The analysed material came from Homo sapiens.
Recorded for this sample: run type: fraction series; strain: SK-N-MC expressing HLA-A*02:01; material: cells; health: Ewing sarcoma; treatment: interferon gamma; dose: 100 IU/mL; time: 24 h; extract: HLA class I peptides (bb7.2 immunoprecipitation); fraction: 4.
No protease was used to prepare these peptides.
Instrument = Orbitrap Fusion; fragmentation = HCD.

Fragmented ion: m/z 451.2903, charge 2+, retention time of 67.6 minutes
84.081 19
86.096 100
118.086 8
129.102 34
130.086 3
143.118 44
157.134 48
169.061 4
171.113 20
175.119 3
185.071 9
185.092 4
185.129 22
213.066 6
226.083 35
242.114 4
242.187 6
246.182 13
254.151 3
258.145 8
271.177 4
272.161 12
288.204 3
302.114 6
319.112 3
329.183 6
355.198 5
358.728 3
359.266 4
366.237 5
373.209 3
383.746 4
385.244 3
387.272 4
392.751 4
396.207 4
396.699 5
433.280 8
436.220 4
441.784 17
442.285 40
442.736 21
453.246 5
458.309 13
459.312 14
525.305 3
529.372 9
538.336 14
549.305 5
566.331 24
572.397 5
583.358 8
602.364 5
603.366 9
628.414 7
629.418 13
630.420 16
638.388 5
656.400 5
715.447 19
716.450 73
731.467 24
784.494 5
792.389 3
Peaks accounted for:
118.086: y1 +V
246.182: y2 +K
359.266: y3 +L
529.372: y5 +GL
630.420: y6 +T
731.467: y7 +T
366.237: y7(2+)
171.113: b2 +GL
272.161: b3 +T
373.209: b4 +T
656.400: b7 +GLL
784.494: b8 +K
392.751: b8(2+)
254.151: b3-18
355.198: b4-18
525.305: b6-18
638.388: b7-18
383.746: b8-18(2+)
143.118: a2
442.285: precursor-18(2+)
385.244: internal TGLL
84.081: immonium K-17
86.096: immonium L/I
Suggested sequence: GLTTGLLKV
Estimated probability: 0.99
Mods: none
Molecular formula: C41H76N10O12
Calculated mass: 900.5644 Da
Cleavages seen: 6 of 8
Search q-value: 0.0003
Protein match: S phase cyclin A-associated protein in the endoplasmic reticulum (SCAPER, Q9BY12)
Probably mixed in: ALSGLAVRL [z=2] - b2 185.129, y2 288.204, b4 329.183, y3 387.272, y4 458.309, y6 628.414, y7 715.447